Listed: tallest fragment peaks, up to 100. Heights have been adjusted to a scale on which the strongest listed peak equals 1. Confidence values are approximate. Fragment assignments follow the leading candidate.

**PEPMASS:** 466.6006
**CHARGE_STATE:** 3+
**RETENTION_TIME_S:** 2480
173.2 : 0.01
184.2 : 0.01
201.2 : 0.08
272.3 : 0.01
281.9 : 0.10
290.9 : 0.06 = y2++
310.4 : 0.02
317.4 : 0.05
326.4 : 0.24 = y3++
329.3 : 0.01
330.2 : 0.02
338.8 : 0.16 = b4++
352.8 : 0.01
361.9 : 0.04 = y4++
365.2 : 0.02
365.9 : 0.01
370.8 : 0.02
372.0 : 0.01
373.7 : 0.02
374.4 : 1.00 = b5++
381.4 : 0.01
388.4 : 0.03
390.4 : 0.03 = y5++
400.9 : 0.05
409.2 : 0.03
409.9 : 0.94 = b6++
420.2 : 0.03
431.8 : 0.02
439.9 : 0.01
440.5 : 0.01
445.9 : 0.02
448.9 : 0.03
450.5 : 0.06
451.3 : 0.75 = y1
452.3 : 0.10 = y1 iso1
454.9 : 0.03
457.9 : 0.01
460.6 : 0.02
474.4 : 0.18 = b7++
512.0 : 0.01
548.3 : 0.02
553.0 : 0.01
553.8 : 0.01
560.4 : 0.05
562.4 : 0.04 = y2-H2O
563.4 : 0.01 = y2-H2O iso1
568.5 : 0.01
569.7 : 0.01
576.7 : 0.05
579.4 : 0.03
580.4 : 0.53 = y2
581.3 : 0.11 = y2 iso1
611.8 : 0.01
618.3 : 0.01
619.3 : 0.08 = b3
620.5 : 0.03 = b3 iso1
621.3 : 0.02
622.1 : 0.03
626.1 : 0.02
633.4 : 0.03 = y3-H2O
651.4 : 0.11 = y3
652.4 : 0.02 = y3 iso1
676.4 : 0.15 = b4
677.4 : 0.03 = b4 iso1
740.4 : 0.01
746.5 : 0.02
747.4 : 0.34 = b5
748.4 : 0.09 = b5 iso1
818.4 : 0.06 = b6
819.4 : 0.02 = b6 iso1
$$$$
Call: [TMTpro]-ENAGAAEK[TMTpro] (prob. 0.99)
Precursor mass error: -0.5 ppm
Precursor neutral mass: 1396.780 Da

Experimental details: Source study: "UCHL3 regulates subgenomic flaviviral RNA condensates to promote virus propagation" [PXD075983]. Sample organism: Homo sapiens. Recorded for this sample: strain: HEK293; material: streptavidin pulldown of cell lysate; extract: biotinylated proteins (BASU proximity labelling, streptavidin enrichment); mixed conditions: ZIKV sfRNA-BoxB or control RNA motif, Zika virus or mock infection. Enzyme used for proteolysis: trypsin. The mass spectrometer used was Q Exactive HF, with CID as the fragmentation method. Expect fragment mass errors of up to 0.5 m/z.